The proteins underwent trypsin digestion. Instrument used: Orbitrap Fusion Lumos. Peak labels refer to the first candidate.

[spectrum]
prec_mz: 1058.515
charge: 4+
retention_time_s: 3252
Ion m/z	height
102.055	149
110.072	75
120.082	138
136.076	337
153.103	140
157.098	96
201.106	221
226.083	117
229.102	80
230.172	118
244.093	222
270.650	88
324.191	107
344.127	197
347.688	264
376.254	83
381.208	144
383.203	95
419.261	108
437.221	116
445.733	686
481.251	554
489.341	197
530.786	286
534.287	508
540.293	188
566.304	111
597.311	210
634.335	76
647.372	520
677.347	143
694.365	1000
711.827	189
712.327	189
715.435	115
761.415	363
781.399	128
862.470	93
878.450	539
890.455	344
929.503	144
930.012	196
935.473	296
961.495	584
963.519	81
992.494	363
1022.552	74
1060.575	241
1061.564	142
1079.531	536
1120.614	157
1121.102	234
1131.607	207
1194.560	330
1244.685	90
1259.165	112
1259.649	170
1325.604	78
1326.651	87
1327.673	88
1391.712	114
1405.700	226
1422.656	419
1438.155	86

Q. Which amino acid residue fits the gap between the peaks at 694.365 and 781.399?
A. Taking the difference yields 87.034, in agreement with serine (S), residue mass 87.032.

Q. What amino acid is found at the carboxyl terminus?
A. It is arginine (R).

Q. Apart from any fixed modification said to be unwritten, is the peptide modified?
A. Yes, as follows: a TMTpro tag on the N-terminus.

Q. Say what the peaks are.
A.
y8 694.365
b6 961.495
y10 878.450
y13 1079.531
b3 647.372
b2 534.287
y16 1422.656
b4 761.415
y12 992.494
b5 890.455
imm(Y) 136.076
y14 1194.560
y11 935.473
y8(2+) 347.688
b7 1060.575
int NE 244.093
int PM-CO 201.106
y7 597.311
b8 1131.607
int PMD 344.127
b14(2+) isotope 930.012
y16(2+) isotope 712.327
y16(2+) 711.827
y6 540.293
b18(2+) 1120.614
imm(E) 102.055
b14(2+) 929.503
y8-NH3 677.347
y9 781.399
int NE-H2O 226.083
b21(2+) 1259.165
b1 419.261
int ERP 383.203
b9 1244.685
y6(2+) 270.650
int PM 229.102
y15 1325.604

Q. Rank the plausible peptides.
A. (tmtpro)-NDINEAVALLTNERPGLDYGGYEPMDSGGPSPGPGGGPR
Confidence in the match: confident
Alternative assignments: nothing close

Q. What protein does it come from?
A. Ubiquitin carboxyl-terminal hydrolase 24 (Usp24, B1AY13), residues 32 to 70.

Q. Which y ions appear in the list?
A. y6, y7, y8, y9, y10, y11, y12, y13, y14, y15 and y16.

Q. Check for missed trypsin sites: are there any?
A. No site was missed.